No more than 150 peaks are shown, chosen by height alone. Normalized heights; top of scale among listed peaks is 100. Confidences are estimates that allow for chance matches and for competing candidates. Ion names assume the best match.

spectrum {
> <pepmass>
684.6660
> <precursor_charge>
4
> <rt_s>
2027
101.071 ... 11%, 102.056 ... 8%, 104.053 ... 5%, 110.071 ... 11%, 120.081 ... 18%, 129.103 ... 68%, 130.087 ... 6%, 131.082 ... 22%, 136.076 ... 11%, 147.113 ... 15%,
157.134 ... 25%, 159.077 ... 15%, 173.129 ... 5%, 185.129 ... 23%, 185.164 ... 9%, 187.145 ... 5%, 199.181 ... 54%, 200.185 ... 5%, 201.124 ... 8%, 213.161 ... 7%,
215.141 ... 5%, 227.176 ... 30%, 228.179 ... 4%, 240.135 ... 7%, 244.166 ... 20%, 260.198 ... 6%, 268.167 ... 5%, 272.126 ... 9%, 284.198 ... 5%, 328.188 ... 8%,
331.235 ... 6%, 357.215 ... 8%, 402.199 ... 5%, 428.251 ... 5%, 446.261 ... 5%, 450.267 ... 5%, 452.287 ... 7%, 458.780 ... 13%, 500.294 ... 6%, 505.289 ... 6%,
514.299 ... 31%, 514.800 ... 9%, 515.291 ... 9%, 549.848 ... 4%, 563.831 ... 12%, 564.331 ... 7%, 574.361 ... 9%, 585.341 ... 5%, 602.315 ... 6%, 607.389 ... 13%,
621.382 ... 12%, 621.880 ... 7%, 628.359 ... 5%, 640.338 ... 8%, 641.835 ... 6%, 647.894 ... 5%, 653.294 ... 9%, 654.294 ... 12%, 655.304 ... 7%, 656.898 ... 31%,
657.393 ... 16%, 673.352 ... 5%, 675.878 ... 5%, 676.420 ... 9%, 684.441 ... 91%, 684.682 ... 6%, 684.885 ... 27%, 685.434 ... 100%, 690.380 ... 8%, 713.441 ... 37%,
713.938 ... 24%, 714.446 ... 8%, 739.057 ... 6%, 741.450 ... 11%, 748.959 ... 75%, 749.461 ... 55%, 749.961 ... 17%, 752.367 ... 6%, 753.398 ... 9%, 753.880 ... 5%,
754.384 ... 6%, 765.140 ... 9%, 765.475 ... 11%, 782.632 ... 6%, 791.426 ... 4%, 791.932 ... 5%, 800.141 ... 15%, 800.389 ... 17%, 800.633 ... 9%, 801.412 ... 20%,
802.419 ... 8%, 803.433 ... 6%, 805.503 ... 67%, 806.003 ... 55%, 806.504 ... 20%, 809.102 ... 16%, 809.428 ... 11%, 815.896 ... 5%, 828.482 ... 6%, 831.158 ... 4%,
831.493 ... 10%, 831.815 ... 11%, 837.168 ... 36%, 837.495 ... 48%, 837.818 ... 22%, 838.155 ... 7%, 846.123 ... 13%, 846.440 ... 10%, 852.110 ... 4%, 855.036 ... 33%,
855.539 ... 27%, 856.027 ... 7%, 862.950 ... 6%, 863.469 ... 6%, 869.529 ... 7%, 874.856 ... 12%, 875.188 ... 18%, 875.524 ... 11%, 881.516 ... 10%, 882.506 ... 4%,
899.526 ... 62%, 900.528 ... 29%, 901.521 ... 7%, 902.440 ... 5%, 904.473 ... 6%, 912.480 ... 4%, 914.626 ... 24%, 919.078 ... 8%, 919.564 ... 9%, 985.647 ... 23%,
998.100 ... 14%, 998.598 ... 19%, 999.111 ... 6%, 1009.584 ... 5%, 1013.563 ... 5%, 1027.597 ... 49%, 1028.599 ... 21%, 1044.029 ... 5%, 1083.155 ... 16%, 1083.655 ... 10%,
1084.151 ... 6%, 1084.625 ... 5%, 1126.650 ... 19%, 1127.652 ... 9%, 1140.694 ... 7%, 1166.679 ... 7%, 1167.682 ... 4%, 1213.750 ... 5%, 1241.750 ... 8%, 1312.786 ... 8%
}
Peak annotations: 147.11 is y1 +K | 260.20 is y2 +I | 331.24 is y3 +A | 446.26 is y4 +D | 574.36 is y5 +K | 1140.69 is y10 | 1241.75 is y11 +T | 621.38 is y11++ | 1312.79 is y12 +A | 656.90 is y12++ | 713.44 is y13++ +I | 748.96 is y14++ +A | 805.50 is y15++ +I | 855.04 is y16++ +V | 998.10 is y19++ +SAQ | 1083.16 is y21++ +GI | 765.14 is y22+++ +K | 837.17 is y24+++ +SE | 874.86 is y25+++ +L | 227.18 is b2 +IL | 741.45 is b7 | 828.48 is b8 +S | 899.53 is b9 +A | 450.27 is b9++ | 514.30 is b10++ +Q | 1126.65 is b11 +V | 563.83 is b11++ | 919.08 is b18++ | 129.10 is y1-H2O | 130.09 is y1-NH3 | 428.25 is y4-H2O | 647.89 is y12-H2O++ | 881.52 is b9-H2O | 882.51 is b9-NH3 | 1009.58 is b10-H2O | 505.29 is b10-H2O++ | 199.18 is a2 | 131.08 is int SA-CO | 157.13 is int IA-CO | 159.08 is int SA | 173.13 is int LS-CO | 185.13 is int IA | 185.16 is int VI-CO | 187.15 is int TI-CO | 201.12 is int LS | 213.16 is int VI | 215.14 is int TI | 284.20 is int VIA | 357.22 is int IDK | 402.20 is int SEKG | 101.07 is Imm-Q | 102.06 is Imm-E | 200.19 is a2 isotope | 228.18 is b2 isotope | 514.80 is b10++ isotope | 564.33 is b11++ isotope | 621.88 is y11++ isotope | 713.94 is y13++ isotope | 714.45 is y13++ 2nd isotope | 749.46 is y14++ isotope | 749.96 is y14++ 2nd isotope | 765.48 is y22+++ isotope | 806.00 is y15++ isotope | 806.50 is y15++ 2nd isotope | 855.54 is y16++ isotope | 875.19 is y25+++ isotope | 875.52 is y25+++ 2nd isotope | 900.53 is b9 isotope | 998.60 is y19++ isotope | 1083.66 is y21++ isotope | 1084.15 is y21++ 2nd isotope | 1127.65 is b11 isotope
Plausible peptides: {"ILSEKGISAQVIAIATIKPIDKDAIK": 0.99}
Formula: C124H219N31O37
Calculated mass: 2734.6208 Da
Matched intensity: 57%
Bond coverage: 20 of 25
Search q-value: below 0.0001
Protein: Transketoloase, C terminal half (MMP1113, Q6LY78)
Residues: 213-238
Neutral mass: 2734.635 Da
Order taken from the database: S3-E4, G6-I7, I17-K18, P19-D21

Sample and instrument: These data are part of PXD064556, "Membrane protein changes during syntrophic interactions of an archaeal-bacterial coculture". Species in the dataset: Nitratidesulfovibrio vulgaris str. Hildenborough and Methanococcus maripaludis S2. The sample: treatment: monoculture; material: whole cells; medium: CCMA medium, anaerobic, 37 °C; time: stationary phase. For digestion, trypsin was used. How were the spectra acquired? On Orbitrap Exploris 480, using HCD.